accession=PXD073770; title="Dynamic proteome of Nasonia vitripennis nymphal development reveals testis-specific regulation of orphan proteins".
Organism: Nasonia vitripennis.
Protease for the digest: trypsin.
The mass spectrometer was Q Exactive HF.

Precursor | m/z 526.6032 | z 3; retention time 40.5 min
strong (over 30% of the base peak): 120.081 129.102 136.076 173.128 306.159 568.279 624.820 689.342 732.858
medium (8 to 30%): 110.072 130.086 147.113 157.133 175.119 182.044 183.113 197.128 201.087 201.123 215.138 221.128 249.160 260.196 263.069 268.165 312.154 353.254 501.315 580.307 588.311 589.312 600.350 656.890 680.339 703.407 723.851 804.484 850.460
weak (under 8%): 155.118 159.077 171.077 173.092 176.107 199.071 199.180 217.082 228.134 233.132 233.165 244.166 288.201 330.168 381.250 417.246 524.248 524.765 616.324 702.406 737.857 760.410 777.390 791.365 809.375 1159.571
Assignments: y1 (175.119), y2 (306.159), y8²⁺ (524.765), y9²⁺ (568.279), y10²⁺ (624.820), y11²⁺ (689.342), y12²⁺ (732.858), b2 (201.123), b3 (330.168), y11-H2O²⁺ (680.339), y12-H2O²⁺ (723.851), b2-H2O (183.113), b3-H2O (312.154), a2 (173.128), int(SE-H2O) (199.071), int(SE) (217.082)
Possible identities: {"LSELSTNERLEMR": "confident, 99%"}
PTMs: none
Elemental formula: C64H112N20O24S
Calculated mass: 1576.7879 Da
Precursor error: -0.1 ppm
Cleavages seen: 7 of 12
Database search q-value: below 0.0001
From protein: SAP domain-containing protein (100114158, A0A7M7G652)
Location: 143-155
Protein's organism: Nasonia vitripennis
Observed mass: 1576.788 Da